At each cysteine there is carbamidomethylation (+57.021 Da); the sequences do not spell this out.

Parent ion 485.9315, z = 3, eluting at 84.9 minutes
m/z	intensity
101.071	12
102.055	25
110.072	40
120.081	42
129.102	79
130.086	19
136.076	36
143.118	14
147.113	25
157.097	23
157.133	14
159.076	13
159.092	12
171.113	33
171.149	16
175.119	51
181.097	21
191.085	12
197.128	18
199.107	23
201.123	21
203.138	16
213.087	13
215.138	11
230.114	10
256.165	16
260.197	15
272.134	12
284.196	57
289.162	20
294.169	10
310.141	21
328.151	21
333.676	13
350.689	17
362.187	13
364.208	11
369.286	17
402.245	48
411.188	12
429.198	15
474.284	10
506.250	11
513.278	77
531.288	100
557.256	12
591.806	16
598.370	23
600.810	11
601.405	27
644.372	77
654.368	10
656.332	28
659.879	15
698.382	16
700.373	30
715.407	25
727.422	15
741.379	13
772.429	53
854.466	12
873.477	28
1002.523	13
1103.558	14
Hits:
#1 VGVPTETGALT[Formyl]LNR, 90%
Modifications: formylation on T11 | Molecular formula: C62H106N18O22 | Bonds covered: 12 of 13 | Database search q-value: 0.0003 | Taxon: Mus musculus | Stretches of unproven order: V1-G2
Fragment annotation:
y1: 175.119
y2: 289.162
y3: 402.245
y4: 531.288
y5: 644.372
y6: 715.407
y7: 772.429
y8: 873.477
y9: 1002.523
y10: 1103.558
y11²⁺: 600.810
b2: 157.097
b3: 256.165
b8: 741.379
y2-NH3: 272.134
y4-H2O: 513.278
y6-NH3: 698.382
y11-H2O²⁺: 591.806
a2: 129.102
int. TG: 159.076
int. PT-CO: 171.113
int. PT-H2O: 181.097
int. VP: 197.128
int. PT: 199.107
int. TGA: 230.114
int. PTE-H2O: 310.141
int. PTE: 328.151
int. PTET: 429.198
int. PTETGA: 557.256
Imm-E: 102.055

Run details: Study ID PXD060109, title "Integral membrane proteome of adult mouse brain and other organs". Derived from Mus musculus. Experimental condition: genotype: wild type; material: heart; extract: integral membrane fraction (carbonate-extracted); time: adult. The digesting enzyme was trypsin.